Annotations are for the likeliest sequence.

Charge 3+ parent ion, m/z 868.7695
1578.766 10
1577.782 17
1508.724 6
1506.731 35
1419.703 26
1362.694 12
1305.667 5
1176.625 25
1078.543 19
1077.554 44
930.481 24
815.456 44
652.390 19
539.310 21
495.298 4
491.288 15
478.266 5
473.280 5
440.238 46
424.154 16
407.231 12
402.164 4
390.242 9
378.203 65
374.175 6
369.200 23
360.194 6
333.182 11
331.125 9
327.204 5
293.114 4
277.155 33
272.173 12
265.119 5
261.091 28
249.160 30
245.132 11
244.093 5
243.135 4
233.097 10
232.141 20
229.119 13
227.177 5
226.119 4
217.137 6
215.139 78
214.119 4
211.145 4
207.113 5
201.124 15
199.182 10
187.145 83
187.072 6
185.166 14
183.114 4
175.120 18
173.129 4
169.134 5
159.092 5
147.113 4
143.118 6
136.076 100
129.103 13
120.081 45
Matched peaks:
imm(F) 120.081
imm(Y) 136.076
y1 175.120
int. GE 187.072
a2 187.145
int. LI-CO 199.182
int. EV-CO 201.124
b2 215.139
int. IM-CO 217.137
int. LI 227.177
int. EV 229.119
y2 232.141
int. ME-CO 233.097
int. GGE 244.093
int. IM 245.132
int. LY-CO 249.160
int. ME 261.091
int. EY-CO 265.119
int. LY 277.155
int. EY 293.114
int. SGGE 331.125
b3-H2O 360.194
y3 369.200
int. IME 374.175
b3 378.203
int. LYL 390.242
int. MEY 424.154
y4 440.238
b4-H2O 473.280
b4 491.288
y5 539.310
y6 652.390
y7 815.456
y8 930.481
y9 1077.554
y10 1176.625
y11 1305.667
y12 1362.694
y13 1419.703
y14 1506.731
y15 1577.782
Likeliest peptide: TLYLIMEYASGGEVFDYLVAHGR
Confidence in the match: confident, 99%
Molecular formula: C120H178N28O35S; Precursor error: +5.2 ppm; Bond coverage: 18 of 22; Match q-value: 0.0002; From protein: MAP/microtubule affinity-regulating kinase 3 (MARK3, P27448); Taxon: Homo sapiens; Precursor neutral mass: 2603.287 Da

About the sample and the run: Species of origin: Homo sapiens. Recorded for this sample: strain: HEK293T; material: cells; genotype: Flag-YAP with HA-TAK1 overexpression; extract: anti-Flag immunoprecipitate (YAP). Enzyme: trypsin. Measured on LTQ Orbitrap Elite (HCD).